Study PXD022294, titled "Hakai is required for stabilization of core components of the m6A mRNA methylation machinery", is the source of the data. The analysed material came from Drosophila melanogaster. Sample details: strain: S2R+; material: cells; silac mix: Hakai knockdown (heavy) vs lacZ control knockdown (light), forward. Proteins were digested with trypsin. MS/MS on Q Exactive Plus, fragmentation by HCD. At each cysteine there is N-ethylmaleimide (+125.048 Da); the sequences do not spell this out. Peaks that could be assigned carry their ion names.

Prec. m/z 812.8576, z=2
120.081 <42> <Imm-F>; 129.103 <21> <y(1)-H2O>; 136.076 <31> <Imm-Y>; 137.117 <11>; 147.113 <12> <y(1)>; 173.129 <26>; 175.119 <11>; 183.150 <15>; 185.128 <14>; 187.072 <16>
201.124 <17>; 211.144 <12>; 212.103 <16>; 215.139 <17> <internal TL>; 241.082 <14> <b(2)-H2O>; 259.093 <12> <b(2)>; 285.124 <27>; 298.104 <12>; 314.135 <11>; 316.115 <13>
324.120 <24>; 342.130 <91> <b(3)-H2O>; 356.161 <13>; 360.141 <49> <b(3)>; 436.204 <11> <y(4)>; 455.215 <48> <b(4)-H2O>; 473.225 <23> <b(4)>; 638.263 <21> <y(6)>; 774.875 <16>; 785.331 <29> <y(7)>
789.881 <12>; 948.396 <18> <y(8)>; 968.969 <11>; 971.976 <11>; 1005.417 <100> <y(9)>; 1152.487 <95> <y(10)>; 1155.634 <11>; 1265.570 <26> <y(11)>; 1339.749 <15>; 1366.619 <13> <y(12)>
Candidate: [Acetyl]-DTTLFGYFSDSDSK, 85%; else something unlisted, 15%
Matched intensity: 68%; Backbone bonds with an ion: 9 of 13; Stretches of unproven order: D1-T2, S9-D10, S11-S13